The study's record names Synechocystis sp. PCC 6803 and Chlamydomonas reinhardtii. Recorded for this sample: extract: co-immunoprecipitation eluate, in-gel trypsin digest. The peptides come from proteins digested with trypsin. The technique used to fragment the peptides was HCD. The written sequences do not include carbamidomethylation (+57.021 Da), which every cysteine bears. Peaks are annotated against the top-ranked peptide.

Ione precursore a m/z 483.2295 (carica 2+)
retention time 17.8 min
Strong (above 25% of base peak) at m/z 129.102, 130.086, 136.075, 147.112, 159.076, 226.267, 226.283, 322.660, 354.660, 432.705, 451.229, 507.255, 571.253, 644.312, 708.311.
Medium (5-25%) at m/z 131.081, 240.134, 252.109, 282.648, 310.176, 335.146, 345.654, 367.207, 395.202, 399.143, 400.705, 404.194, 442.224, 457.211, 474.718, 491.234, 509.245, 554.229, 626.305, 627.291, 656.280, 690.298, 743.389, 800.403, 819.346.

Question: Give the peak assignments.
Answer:
129.10,y1-H2O+
130.09,y1-NH3+
131.08,a2+
136.08,imm Y
147.11,y1+
159.08,b2+
240.13,b3-H2O+
252.11,internal HN
310.18,y2+
322.66,y5-CH4SO++
354.66,y5++
367.21,a4+
395.20,b4+
399.14,internal HNM(ox)
400.71,y7-CH4SO++
404.19,y6++
432.71,y7++
451.23,precursor-CH4SO++
457.21,y3+
474.72,precursor-NH3++
491.23,b5-H2O+
507.26,y4-CH4SO+
509.25,b5+
554.23,y4-NH3+
571.25,y4+
644.31,y5-CH4SO+
656.28,b6+
708.31,y5+
800.40,y7-CH4SO+
819.35,b7+

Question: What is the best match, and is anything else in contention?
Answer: TGVHNM(ox)YK
Probability: 99%

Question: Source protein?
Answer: 60S ribosomal protein L18a (CHLRE_01g047750v5, A8HN50, Chlamydomonas reinhardtii), residues 90 to 97.

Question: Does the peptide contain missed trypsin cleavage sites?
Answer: No.